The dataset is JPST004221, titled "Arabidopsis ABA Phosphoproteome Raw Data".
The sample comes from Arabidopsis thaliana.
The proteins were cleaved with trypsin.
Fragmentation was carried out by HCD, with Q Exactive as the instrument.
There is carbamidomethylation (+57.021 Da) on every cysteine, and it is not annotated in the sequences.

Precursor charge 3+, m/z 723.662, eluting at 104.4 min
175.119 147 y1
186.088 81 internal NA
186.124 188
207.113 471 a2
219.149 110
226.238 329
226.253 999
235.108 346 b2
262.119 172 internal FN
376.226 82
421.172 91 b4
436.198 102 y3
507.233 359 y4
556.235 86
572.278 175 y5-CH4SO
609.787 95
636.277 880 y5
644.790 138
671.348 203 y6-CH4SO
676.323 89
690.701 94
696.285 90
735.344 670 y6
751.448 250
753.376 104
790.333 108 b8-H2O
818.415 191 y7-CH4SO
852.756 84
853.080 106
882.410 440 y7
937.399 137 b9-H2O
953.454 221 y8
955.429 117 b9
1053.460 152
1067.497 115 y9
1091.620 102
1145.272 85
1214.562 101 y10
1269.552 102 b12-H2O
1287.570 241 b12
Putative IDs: {"AYADGTQTFFNAFVEAM(ox)NR": "99%"}
PTMs: oxidation on M17; Chemical formula: C96H137N25O31S; Calculated monoisotopic mass: 2167.9633 Da; Share of listed intensity explained: 63%; Cleavages seen: 11 of 18; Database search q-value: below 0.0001; Neutral mass: 2167.964 Da